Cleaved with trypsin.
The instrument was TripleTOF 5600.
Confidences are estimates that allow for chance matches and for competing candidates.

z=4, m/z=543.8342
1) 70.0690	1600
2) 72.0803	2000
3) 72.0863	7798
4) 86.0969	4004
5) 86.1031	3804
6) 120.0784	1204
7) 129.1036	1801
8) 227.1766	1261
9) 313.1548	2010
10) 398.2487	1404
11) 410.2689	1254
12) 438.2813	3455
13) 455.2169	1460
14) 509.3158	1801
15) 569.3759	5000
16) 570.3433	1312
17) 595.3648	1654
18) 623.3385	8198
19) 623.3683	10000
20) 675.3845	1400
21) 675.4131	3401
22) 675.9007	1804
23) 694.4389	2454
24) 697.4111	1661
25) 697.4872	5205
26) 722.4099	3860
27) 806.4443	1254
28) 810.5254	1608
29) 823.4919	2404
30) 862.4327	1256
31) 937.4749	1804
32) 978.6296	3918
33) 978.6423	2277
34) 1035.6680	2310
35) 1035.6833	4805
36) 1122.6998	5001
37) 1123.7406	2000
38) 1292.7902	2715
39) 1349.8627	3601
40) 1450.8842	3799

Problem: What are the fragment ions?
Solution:
m/z 569.3759: y5
m/z 697.4872: y6
m/z 810.5254: y7
m/z 978.6423: y9
m/z 1035.6680: y10
m/z 1122.6998: y11
m/z 1292.7902: y13
m/z 1349.8627: y14
m/z 675.4131: y14²⁺
m/z 1450.8842: y15
m/z 438.2813: b4
m/z 509.3158: b5
m/z 623.3683: b6
m/z 722.4099: b7
m/z 823.4919: b8
m/z 806.4443: b8-NH3
m/z 595.3648: a6
m/z 694.4389: a7
m/z 313.1548: internal SGPA
m/z 410.2689: internal PAIK
m/z 72.0803: immonium V
m/z 86.0969: immonium L/I

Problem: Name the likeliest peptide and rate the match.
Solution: RPALANVTGGLSGPAIKPLALR
Assignment confidence: 0.99
Close rivals: none close

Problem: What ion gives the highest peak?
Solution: That's b6 at m/z 623.3683, in other words the first 6 residues (RPALAN), charge 1+.

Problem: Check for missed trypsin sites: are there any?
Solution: No.

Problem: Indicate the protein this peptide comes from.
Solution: Dihydroorotate dehydrogenase A (fumarate) (pyrD, A5VHS3, Limosilactobacillus reuteri), residues 211 to 232.

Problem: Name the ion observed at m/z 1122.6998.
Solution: The peak at m/z 1122.6998 is assigned to y11, which represents the last 11 residues (SGPAIKPLALR), charge 1+.